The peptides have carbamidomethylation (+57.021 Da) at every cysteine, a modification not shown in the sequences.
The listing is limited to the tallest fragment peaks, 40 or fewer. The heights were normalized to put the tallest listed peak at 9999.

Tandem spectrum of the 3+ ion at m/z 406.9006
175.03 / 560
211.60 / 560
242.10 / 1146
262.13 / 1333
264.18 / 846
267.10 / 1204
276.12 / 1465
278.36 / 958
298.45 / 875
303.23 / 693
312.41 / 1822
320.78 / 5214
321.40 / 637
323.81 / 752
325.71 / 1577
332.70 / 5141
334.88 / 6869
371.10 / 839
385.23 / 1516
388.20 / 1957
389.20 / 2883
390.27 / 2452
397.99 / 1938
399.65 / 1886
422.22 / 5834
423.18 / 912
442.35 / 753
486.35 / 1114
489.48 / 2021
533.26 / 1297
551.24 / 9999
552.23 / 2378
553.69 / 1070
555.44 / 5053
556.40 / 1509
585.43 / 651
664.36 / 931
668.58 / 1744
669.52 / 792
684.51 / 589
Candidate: LKVTLLECSR
Estimated probability: 99%
Theoretical neutral mass: 1217.6802 Da
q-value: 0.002
Order not shown by the fragments: L1-K2, V3-T4
Labelled peaks:
175.03 y1
211.60 y3^2
242.10 b2
262.13 y2
276.12 y4^2
278.36 b5^2
323.81 y5-H2O^2
325.71 b6-H2O^2
332.70 y5^2
334.88 b6^2
389.20 y6^2
422.22 y3
423.18 y3 isotope
442.35 b4
489.48 y8^2
533.26 y4-H2O
551.24 y4
552.23 y4 isotope
555.44 b5
556.40 b5 isotope
664.36 y5
668.58 b6
669.52 b6 isotope

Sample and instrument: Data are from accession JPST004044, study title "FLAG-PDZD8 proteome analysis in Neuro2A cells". Organism(s): Mus musculus. The proteins underwent trypsin digestion. Spectrometer: LTQ Orbitrap. Fragment masses are of low resolution, good to about 0.5 m/z.